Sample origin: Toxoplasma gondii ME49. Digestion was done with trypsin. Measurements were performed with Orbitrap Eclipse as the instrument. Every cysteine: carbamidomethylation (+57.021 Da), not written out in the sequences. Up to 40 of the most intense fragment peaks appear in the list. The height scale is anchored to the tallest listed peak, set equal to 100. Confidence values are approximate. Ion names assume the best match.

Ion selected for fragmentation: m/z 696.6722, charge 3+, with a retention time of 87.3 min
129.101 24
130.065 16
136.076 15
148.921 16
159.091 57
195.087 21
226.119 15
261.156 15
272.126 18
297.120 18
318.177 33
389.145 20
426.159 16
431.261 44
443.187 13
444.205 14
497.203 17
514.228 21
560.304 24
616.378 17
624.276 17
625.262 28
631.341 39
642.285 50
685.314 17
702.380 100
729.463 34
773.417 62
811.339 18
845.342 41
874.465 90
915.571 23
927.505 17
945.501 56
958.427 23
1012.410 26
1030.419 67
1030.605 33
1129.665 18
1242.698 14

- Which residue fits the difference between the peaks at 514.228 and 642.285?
  The gap equals 128.057 and corresponds to glutamine (Q), which has a residue mass of 128.059.

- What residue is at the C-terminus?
  Lysine, symbol K.

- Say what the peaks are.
  y2 261.156 | y3 318.177 | y4 431.261 | y5 560.304 | y6 631.341 | y7 702.380 | y8 773.417 | y9 874.465 | y10 945.501 | b4 443.187 | b5 514.228 | b6 642.285 | b9 1030.419 | y1-H2O 129.101 | b3-NH3 297.120 | b4-NH3 426.159 | b5-NH3 497.203 | b6-H2O 624.276 | b6-NH3 625.262 | b7-NH3 811.339 | b9-H2O 1012.410 | AEA internal 272.126 | WSD internal 389.145 | Imm-W 159.091

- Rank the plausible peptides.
  - QNAEAQWSDLATAAAEIGNK, probability 0.99